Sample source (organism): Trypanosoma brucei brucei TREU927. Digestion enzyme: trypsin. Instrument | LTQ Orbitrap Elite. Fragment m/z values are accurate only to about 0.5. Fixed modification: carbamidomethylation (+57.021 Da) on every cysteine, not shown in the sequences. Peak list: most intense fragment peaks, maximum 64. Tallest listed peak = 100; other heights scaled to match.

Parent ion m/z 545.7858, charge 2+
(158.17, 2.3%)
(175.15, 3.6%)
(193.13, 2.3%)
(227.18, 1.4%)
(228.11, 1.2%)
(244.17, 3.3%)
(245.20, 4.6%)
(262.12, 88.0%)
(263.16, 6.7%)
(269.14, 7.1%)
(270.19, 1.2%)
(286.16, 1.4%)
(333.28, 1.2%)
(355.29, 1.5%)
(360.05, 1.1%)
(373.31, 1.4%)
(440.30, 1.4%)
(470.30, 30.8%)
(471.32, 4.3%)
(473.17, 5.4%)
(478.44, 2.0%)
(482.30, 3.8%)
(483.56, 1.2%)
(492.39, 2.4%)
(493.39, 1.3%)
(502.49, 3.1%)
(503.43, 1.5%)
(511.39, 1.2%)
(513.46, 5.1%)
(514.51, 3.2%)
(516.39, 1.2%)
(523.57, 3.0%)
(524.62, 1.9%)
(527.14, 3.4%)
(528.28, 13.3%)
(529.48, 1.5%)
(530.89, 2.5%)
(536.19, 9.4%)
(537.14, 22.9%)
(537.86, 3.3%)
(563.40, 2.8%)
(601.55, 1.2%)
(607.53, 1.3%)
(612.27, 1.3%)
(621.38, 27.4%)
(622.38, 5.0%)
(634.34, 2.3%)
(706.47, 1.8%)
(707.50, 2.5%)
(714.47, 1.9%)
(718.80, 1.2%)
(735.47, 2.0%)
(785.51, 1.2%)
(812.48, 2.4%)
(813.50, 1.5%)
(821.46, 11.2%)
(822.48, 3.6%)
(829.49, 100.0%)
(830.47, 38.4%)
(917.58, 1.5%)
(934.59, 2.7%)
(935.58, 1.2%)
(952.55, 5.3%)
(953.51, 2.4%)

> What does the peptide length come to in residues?
9 residues.

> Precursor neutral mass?
With 1.00728 as the proton mass, (m/z − 1.00728) × 2 = 1089.557 Da.

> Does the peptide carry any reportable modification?
No, nothing to report.

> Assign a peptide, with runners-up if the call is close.
RVVDMLDSR - secure, 99%

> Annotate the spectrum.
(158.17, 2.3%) y1-NH3
(175.15, 3.6%) y1
(193.13, 2.3%) unknown
(227.18, 1.4%) unknown
(228.11, 1.2%) unknown
(244.17, 3.3%) y2-H2O
(245.20, 4.6%) y2-NH3
(262.12, 88.0%) y2
(263.16, 6.7%) unknown
(269.14, 7.1%) unknown
(270.19, 1.2%) unknown
(286.16, 1.4%) unknown
(333.28, 1.2%) unknown
(355.29, 1.5%) unknown
(360.05, 1.1%) unknown
(373.31, 1.4%) unknown
(440.30, 1.4%) unknown
(470.30, 30.8%) b4
(471.32, 4.3%) b4 isotope
(473.17, 5.4%) y4-NH3
(478.44, 2.0%) unknown
(482.30, 3.8%) unknown
(483.56, 1.2%) unknown
(492.39, 2.4%) unknown
(493.39, 1.3%) unknown
(502.49, 3.1%) unknown
(503.43, 1.5%) unknown
(511.39, 1.2%) unknown
(513.46, 5.1%) unknown
(514.51, 3.2%) unknown
(516.39, 1.2%) unknown
(523.57, 3.0%) unknown
(524.62, 1.9%) unknown
(527.14, 3.4%) unknown
(528.28, 13.3%) unknown
(529.48, 1.5%) unknown
(530.89, 2.5%) unknown
(536.19, 9.4%) unknown
(537.14, 22.9%) prec-H2O²⁺
(537.86, 3.3%) unknown
(563.40, 2.8%) unknown
(601.55, 1.2%) unknown
(607.53, 1.3%) unknown
(612.27, 1.3%) unknown
(621.38, 27.4%) y5
(622.38, 5.0%) y5 isotope
(634.34, 2.3%) unknown
(706.47, 1.8%) unknown
(707.50, 2.5%) unknown
(714.47, 1.9%) unknown
(718.80, 1.2%) unknown
(735.47, 2.0%) unknown
(785.51, 1.2%) unknown
(812.48, 2.4%) b7-NH3
(813.50, 1.5%) b7-NH3 isotope
(821.46, 11.2%) unknown
(822.48, 3.6%) unknown
(829.49, 100.0%) b7
(830.47, 38.4%) b7 isotope
(917.58, 1.5%) unknown
(934.59, 2.7%) y8
(935.58, 1.2%) y8 isotope
(952.55, 5.3%) unknown
(953.51, 2.4%) unknown

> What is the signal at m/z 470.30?
At m/z 470.30 the ion is b4, which denotes the first 4 residues (RVVD), charge 1+.

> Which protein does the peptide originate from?
SAM-dependent MTase RsmB/NOP-type domain-containing protein (Tb11.01.8230, Q381D3), residues 752 to 760.